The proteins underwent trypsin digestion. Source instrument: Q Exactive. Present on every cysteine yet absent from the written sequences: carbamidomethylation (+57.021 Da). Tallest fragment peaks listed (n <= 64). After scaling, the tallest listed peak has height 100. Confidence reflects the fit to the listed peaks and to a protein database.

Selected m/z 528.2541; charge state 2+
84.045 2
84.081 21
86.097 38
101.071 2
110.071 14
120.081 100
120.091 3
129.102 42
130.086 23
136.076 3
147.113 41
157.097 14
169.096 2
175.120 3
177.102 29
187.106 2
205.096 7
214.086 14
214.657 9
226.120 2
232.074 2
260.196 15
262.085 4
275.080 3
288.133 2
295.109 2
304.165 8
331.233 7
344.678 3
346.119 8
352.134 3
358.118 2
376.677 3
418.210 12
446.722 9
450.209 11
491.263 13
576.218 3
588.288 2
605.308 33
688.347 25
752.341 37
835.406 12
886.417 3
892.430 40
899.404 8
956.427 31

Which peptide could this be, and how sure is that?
{"VGFM[Oxidation]NCALK": 0.99}

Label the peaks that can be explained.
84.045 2 none
84.081 21 imm(K-NH3)
86.097 38 imm(L/I)
101.071 2 none
110.071 14 none
120.081 100 imm(F)
120.091 3 none
129.102 42 a2
130.086 23 y1-NH3
136.076 3 none
147.113 41 y1
157.097 14 b2
169.096 2 none
175.120 3 none
177.102 29 internal-GF-CO
187.106 2 none
205.096 7 internal-GF
214.086 14 none
214.657 9 none
226.120 2 none
232.074 2 internal-CA
260.196 15 y2
262.085 4 internal-M[Oxidation]N
275.080 3 internal-NC
288.133 2 none
295.109 2 internal-FM[Oxidation]
304.165 8 b3
331.233 7 y3
344.678 3 y6-CH4SO 2+
346.119 8 internal-NCA
352.134 3 internal-GFM[Oxidation]
358.118 2 none
376.677 3 y6 2+
418.210 12 y7-CH4SO 2+
446.722 9 none
450.209 11 y7 2+
491.263 13 y4
576.218 3 none
588.288 2 none
605.308 33 y5
688.347 25 y6-CH4SO
752.341 37 y6
835.406 12 y7-CH4SO
886.417 3 none
892.430 40 y8-CH4SO
899.404 8 y7
956.427 31 y8

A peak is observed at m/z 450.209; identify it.
The m/z 450.209 peak is y7 2+, meaning the last 7 residues (FMNCALK), charge 2+.

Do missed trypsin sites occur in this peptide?
It has none.

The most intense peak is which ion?
The signal at m/z 120.081 is annotated imm(F): the immonium ion of phenylalanine.